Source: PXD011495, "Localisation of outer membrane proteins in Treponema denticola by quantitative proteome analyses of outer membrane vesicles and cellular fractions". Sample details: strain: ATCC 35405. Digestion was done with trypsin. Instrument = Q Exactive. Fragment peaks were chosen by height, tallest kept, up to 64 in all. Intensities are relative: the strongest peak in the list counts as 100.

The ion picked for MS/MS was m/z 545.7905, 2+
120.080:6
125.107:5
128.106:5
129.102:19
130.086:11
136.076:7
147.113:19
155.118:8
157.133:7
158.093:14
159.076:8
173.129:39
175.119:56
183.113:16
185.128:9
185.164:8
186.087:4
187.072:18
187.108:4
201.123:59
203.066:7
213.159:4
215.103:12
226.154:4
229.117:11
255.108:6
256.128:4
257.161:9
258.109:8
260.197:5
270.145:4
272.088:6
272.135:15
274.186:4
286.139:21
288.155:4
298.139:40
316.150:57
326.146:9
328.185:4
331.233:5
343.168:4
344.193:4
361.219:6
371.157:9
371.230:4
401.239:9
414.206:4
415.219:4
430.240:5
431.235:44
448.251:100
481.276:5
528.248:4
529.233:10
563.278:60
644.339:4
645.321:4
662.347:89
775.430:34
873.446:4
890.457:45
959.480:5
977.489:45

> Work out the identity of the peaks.
175.119 (y1) | 274.186 (y2) | 361.219 (y3) | 448.251 (y4) | 563.278 (y5) | 662.347 (y6) | 775.430 (y7) | 890.457 (y8) | 977.489 (y9) | 201.123 (b2) | 316.150 (b3) | 158.093 (y1-NH3) | 257.161 (y2-NH3) | 344.193 (y3-NH3) | 430.240 (y4-H2O) | 644.339 (y6-H2O) | 645.321 (y6-NH3) | 959.480 (y9-H2O) | 183.113 (b2-H2O) | 298.139 (b3-H2O) | 173.129 (a2) | 288.155 (a3) | 185.164 (int(IV-CO)) | 187.108 (int(SV)) | 203.066 (int(SD)) | 213.159 (int(IV)) | 215.103 (int(VD)) | 229.117 (int(DI)) | 328.185 (int(DIV)) | 415.219 (int(SDIV))

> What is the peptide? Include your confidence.
LSDIVDSSVR
Match confidence: 99%